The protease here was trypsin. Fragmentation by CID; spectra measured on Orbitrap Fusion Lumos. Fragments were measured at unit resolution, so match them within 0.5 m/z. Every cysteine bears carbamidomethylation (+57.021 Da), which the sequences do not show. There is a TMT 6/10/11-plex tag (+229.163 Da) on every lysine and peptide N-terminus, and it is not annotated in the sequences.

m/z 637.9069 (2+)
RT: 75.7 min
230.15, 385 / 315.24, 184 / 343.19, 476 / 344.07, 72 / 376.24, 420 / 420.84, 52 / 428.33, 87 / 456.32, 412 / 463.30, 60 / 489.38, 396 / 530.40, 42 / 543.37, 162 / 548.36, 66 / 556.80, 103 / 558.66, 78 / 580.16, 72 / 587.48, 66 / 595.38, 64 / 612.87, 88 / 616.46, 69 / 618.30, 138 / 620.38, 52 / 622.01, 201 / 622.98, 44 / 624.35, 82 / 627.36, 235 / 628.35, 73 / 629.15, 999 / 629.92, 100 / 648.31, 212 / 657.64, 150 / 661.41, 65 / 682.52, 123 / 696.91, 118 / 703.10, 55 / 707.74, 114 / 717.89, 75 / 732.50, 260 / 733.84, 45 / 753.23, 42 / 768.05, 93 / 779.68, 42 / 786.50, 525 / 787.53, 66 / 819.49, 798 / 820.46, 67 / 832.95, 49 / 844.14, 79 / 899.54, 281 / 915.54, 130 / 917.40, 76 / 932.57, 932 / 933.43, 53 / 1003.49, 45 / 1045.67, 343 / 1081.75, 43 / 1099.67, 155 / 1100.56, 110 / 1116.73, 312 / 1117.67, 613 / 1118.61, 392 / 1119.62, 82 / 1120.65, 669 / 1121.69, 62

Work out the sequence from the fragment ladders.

For precursor m/z 637.9069 and charge 2+: neutral mass 1273.799 Da.

From the C-terminus, the y series, with water plus one proton (19.018) as its origin:
y1 376.24: +357.22 = K(+229.16)
y2 489.38: +113.14 = L/I
y3 618.30: +128.92 = E
y4 732.50: +114.20 = N
y5 819.49: +86.99 = S
y6 932.57: +113.08 = L/I
Going from the last y ion to the whole peptide (MH+): 342.24 = L/I with the terminal +229.16

Reading the b ions from the N-terminus, with a proton (1.007) as the start:
b1 343.19: +342.18 = L/I with the terminal +229.16
b2 456.32: +113.13 = L/I
b3 543.37: +87.05 = S
b5 786.50: +243.13 = a gap that could be D + Q, or E + N, or G + W, or R + S
b6 899.54: +113.04 = L/I
Subtracting water and the last b ion from MH+: 357.26 = K(+229.16)

With a calculated mass of 1273.801 Da, LLSNELK is the matched peptide. The ladders do not distinguish L from I.

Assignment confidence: 0.99
Annotation: {"y1": 376.24, "y2": 489.38, "y3": 618.30, "y4": 732.50, "y5": 819.49, "y6": 932.57, "b1": 343.19, "b2": 456.32, "b3": 543.37, "b5": 786.50, "b6": 899.54, "y6-17": 915.54, "a1": 315.24, "a2": 428.33, "precursor-18^2": 629.15, "b5 M+1": 787.53, "y5 M+1": 820.46, "y6 M+1": 933.43}